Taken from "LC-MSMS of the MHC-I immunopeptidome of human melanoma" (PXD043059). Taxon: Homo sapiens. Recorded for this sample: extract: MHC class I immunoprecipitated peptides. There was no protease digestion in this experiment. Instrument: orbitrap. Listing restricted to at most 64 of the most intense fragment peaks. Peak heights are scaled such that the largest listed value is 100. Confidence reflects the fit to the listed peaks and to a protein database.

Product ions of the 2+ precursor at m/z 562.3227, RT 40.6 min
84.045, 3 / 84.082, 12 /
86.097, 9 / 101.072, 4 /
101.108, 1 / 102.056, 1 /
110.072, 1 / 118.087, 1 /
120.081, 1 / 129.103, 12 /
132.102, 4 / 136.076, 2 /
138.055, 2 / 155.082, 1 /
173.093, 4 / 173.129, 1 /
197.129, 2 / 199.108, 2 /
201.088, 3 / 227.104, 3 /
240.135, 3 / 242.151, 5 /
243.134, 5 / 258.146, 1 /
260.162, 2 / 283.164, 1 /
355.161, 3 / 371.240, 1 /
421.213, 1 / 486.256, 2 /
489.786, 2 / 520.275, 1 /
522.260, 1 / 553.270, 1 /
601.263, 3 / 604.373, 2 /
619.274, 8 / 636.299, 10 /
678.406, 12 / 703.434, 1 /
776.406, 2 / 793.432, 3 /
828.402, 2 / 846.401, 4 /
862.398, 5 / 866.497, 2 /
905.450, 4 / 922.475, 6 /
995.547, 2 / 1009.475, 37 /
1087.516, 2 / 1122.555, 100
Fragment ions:
  84.05 Imm-E-18
  84.08 Imm-K-17
  86.10 Imm-L/I
  101.11 a1
  102.06 Imm-E
  118.09 y1
  136.08 Imm-Y
  240.14 b2-18
  258.15 b2
  421.21 b3
  520.28 b4
  604.37 y6
  703.43 y7
  866.50 y8
  995.55 y9
Candidates, best first:
- KEYVGKTSLV (0.90)
Elemental formula: C51H86N12O16
Theoretical neutral mass: 1122.6285 Da
Bonds covered: 5 of 9
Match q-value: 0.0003
Species: Homo sapiens
Stretches of unproven order: G5-L9
Another precursor seems to contribute: KEYTNPEQI [z=2] - y1 132.10, y2 260.16, y4 486.26, b4 522.26, b5 636.30, b7 862.40